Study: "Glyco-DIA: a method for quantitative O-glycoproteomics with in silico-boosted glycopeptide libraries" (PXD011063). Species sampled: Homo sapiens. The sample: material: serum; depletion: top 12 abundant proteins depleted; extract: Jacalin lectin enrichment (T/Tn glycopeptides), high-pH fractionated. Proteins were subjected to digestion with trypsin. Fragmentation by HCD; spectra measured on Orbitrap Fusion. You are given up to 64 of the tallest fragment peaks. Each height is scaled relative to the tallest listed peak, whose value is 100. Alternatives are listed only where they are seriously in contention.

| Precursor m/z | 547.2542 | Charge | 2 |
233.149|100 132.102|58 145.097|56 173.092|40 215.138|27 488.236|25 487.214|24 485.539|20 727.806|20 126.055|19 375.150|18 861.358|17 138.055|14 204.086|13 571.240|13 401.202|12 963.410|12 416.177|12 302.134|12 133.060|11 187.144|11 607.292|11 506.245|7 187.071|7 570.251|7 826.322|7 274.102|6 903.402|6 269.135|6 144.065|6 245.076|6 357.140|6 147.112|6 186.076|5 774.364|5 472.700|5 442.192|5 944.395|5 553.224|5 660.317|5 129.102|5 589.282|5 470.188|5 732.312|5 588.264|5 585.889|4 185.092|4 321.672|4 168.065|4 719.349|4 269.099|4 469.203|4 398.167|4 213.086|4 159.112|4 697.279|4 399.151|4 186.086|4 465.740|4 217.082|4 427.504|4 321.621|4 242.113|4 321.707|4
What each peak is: 132.102 (y1), 145.097 (a2), 173.092 (b2), 186.086 (int. NA), 187.071 (int. GE), 215.138 (y2-H2O), 233.149 (y2), 274.102 (int. SGE), 302.134 (b3), 375.150 (int. TSGE), 398.167 (b4-H2O), 399.151 (b4-NH3), 401.202 (y4-H2O), 416.177 (b4), 469.203 (b5-H2O), 470.188 (b5-NH3), 487.214 (b5), 488.236 (y5-H2O), 506.245 (y5), 570.251 (b6-H2O), 571.240 (b6-NH3), 588.264 (b6), 589.282 (y6-H2O), 607.292 (y6), 660.317 (y7-H2O), 732.312 (b8), 774.364 (y8-H2O), 861.358 (b9), 903.402 (y9-H2O), 944.395 (b10-H2O)
Peptide: TAENATSGETL
ID confidence: secure, 99%
Mods: none; Formula: C43H72N12O21; Theoretical neutral mass: 1092.4935 Da; Precursor error: +0.3 ppm; Intensity explained: 68%; Backbone bonds with an ion: 8 of 10; Protein match: Proliferation-associated protein 2G4 (PA2G4, Q9UQ80); Peptide ends: one end was not made by the enzyme; Residues the ladder does not order: T1-A2, S7-G8